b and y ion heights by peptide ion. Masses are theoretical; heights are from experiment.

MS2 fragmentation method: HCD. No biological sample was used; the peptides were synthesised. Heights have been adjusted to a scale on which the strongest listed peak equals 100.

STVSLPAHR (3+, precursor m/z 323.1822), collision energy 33
175.119; 69.7 = y(1) / 189.087; 12.3 = b(2) / 240.638; 33.1 = y(4)^2 / 288.155; 4.1 = b(3) / 312.178; 22.1 = y(2) / 383.215; 38.1 = y(3) / 480.268; 100.0 = y(4) / 593.352; 8.6 = y(5) /
680.384; 23.7 = y(6)

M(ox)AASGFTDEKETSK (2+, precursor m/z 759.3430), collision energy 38
147.113; 13.2 = y(1) / 219.080; 100.0 = b(2) / 234.145; 13.3 = y(2) / 290.117; 53.2 = b(3) / 335.193; 16.7 = y(3) / 377.149; 6.4 = b(4) / 464.235; 17.4 = y(4) / 469.227; 3.1 = y(8)^2 /
571.272; 5.5 = y(10)^2 / 592.330; 23.0 = y(5) / 614.788; 3.4 = y(11)^2 / 650.307; 3.3 = y(12)^2 / 685.825; 3.8 = y(13)^2 / 721.373; 23.9 = y(6) / 836.400; 16.8 = y(7) / 937.447; 30.6 = y(8) /
1084.516; 7.8 = y(9) / 1141.537; 23.4 = y(10) / 1228.569; 33.2 = y(11) / 1299.606; 15.9 = y(12)

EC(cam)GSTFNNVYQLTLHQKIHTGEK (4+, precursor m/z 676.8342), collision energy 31
147.113; 7.9 = y(1) / 290.081; 4.4 = b(2) / 333.177; 3.7 = y(3) / 434.225; 7.8 = y(4) / 535.182; 4.4 = b(5) / 539.294; 5.2 = y(9)^2 / 565.977; 6.3 = y(14)^3 / 571.283; 7.9 = y(5) /
595.836; 5.1 = y(10)^2 / 646.359; 13.5 = y(11)^2 / 684.367; 6.7 = y(6) / 702.902; 25.2 = y(12)^2 / 766.931; 28.4 = y(13)^2 / 796.293; 5.9 = b(7) / 848.462; 100.0 = y(14)^2 / 897.997; 12.4 = y(15)^2 /
910.336; 9.7 = b(8) / 955.018; 10.2 = y(16)^2 / 1012.040; 7.6 = y(17)^2 / 1077.580; 8.1 = y(9)

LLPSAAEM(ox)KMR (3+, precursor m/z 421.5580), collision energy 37
175.119; 100.0 = y(1) / 227.175; 18.0 = b(2) / 291.149; 3.0 = y(4)^2 / 306.159; 20.3 = y(2) / 391.188; 9.5 = y(6)^2 / 426.707; 7.1 = y(7)^2 / 434.254; 16.6 = y(3) / 470.223; 9.8 = y(8)^2 /
518.749; 3.4 = y(9)^2 / 581.290; 12.3 = y(4) / 710.332; 9.1 = y(5) / 781.370; 14.6 = y(6) / 852.407; 8.0 = y(7) / 939.439; 15.3 = y(8)

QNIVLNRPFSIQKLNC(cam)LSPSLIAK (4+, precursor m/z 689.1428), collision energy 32
147.113; 65.2 = y(1) / 218.150; 58.1 = y(2) / 243.109; 57.3 = b(2) / 331.234; 25.0 = y(3) / 356.193; 26.0 = b(3) / 608.342; 15.6 = y(11)^2 / 628.403; 58.5 = y(6) / 672.389; 19.7 = y(12)^2 /
709.389; 30.9 = b(18)^3 / 715.435; 63.0 = y(7) / 729.409; 67.3 = y(19)^3 / 767.103; 100.0 = y(20)^3 / 800.126; 78.8 = y(21)^3 / 828.519; 30.9 = y(8) / 836.477; 23.0 = y(15)^2 / 837.821; 41.0 = y(22)^3 /
838.489; 38.5 = b(7) / 988.550; 26.2 = y(9) / 1102.593; 41.7 = y(10) / 1215.677; 26.5 = y(11)

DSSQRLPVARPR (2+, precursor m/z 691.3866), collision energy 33
175.119; 4.7 = y(1) / 203.066; 0.9 = b(2) / 272.172; 13.0 = y(2) / 418.157; 1.1 = b(4) / 482.812; 1.2 = y(8)^2 / 546.841; 1.7 = y(9)^2 / 574.258; 8.9 = b(5) / 590.357; 2.1 = y(10)^2 /
633.873; 100.0 = y(11)^2 / 687.342; 3.8 = b(6) / 695.431; 7.3 = y(6) / 808.515; 6.5 = y(7) / 883.463; 4.3 = b(8) / 954.500; 2.0 = b(9) / 1110.601; 3.9 = b(10) / 1207.654; 1.0 = b(11)

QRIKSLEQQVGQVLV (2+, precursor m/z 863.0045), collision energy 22
231.170; 2.7 = y(2) / 515.319; 4.6 = y(5) / 526.346; 9.4 = b(4) / 605.849; 5.0 = b(10)^2 / 614.387; 4.3 = y(6) / 698.389; 29.5 = b(12)^2 / 726.462; 2.5 = b(6) / 747.923; 100.0 = b(13)^2 /
804.465; 92.6 = b(14)^2 / 855.505; 9.5 = b(7) / 870.504; 5.3 = y(8) / 983.563; 2.3 = b(8) / 999.547; 2.3 = y(9) / 1111.622; 6.1 = b(9) / 1210.690; 9.8 = b(10)

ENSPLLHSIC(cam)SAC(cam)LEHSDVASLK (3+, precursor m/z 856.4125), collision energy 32
147.113; 10.5 = y(1) / 244.093; 5.5 = b(2) / 260.197; 6.4 = y(2) / 331.125; 2.8 = b(3) / 347.229; 2.5 = y(3) / 418.266; 2.0 = y(4) / 428.730; 5.8 = y(8)^2 / 493.251; 1.9 = y(9)^2 /
517.334; 2.5 = y(5) / 549.793; 1.8 = y(10)^2 / 665.327; 1.8 = y(12)^2 / 719.393; 9.5 = y(7) / 788.858; 2.7 = y(14)^2 / 791.405; 2.8 = b(7) / 856.452; 100.0 = y(8) / 878.437; 2.1 = b(8) /
888.916; 8.0 = y(16)^2 / 957.446; 9.3 = y(17)^2 / 985.495; 6.8 = y(9) / 1025.952; 1.9 = b(18)^2 / 1075.486; 2.6 = b(19)^2 / 1098.579; 6.2 = y(10) / 1111.004; 1.9 = b(20)^2 / 1119.056; 7.6 = y(20)^2 /
1162.572; 3.1 = y(21)^2 / 1258.610; 6.1 = y(11)